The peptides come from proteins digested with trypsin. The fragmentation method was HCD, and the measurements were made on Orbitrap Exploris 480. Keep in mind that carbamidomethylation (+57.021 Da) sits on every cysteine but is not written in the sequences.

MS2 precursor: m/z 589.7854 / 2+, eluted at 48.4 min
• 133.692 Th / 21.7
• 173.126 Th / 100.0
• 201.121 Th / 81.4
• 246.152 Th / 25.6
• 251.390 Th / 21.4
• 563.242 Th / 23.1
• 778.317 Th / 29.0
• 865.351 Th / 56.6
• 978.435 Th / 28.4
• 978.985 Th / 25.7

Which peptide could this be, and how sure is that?
SILSNTSDDAR, 0.99

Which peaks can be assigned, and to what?
173.126 a2 | 201.121 b2 | 246.152 y2 | 778.317 y7 | 865.351 y8 | 978.435 y9

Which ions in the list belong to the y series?
y2, y7, y8 and y9.

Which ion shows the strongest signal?
Ion a2 is the peak at m/z 173.126: the first 2 residues (SI), charge 1+, minus CO.

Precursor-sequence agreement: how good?
Expected m/z 589.7860; deviation -1.1 ppm.

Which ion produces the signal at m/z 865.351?
m/z 865.351 is labelled y8, which refers to the last 8 residues (SNTSDDAR), charge 1+.